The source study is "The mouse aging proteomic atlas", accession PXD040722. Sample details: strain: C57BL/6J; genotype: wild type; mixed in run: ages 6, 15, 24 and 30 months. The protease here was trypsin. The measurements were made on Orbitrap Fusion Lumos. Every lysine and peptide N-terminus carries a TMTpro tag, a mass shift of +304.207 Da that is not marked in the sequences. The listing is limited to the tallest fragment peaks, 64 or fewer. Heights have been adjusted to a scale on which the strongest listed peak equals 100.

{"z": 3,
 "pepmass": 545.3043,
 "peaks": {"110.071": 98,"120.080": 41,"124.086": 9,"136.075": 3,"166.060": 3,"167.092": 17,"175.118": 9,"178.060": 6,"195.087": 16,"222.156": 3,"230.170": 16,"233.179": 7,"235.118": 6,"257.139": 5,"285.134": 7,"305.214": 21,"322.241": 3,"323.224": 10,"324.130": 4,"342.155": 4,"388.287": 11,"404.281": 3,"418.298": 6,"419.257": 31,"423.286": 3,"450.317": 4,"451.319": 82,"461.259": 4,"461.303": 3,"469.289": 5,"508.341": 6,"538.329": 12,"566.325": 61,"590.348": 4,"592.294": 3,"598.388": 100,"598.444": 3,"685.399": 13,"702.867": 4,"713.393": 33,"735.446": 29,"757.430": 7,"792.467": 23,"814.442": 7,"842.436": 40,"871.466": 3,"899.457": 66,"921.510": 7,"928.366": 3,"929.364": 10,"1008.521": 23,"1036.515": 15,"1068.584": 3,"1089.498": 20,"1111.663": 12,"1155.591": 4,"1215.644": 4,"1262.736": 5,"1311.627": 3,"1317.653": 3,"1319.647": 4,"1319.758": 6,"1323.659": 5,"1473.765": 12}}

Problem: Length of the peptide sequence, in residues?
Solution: 8 residues.

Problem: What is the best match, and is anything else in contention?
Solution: NFFEGHFK
Estimated probability: 0.99
Not ruled out: none

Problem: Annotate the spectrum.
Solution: Imm-H at 110.071, Imm-F at 120.080, GH-CO internal at 167.092, GH internal at 195.087, HF-CO internal at 257.139, HF internal at 285.134, intact tag at 305.214, EGH internal at 324.130, GHF internal at 342.155, b1 at 419.257, y1 at 451.319, y5^2 at 461.259, a2 at 538.329, b2 at 566.325, b7^2 at 592.294, y2 at 598.388, a3 at 685.399, b3 at 713.393, y3 at 735.446, y4 at 792.467, a4 at 814.442, b4 at 842.436, a5 at 871.466, b5 at 899.457, y5 at 921.510, a6 at 1008.521, b6 at 1036.515, y6 at 1068.584, y7 at 1215.644

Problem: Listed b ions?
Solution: b1, b2, b3, b4, b5, b6 and b7.

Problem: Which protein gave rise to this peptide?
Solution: Gem (Nuclear organelle) associated protein 4 (Gemin4, Q6P6L6), residues 776 to 783.

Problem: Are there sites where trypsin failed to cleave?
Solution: No, none.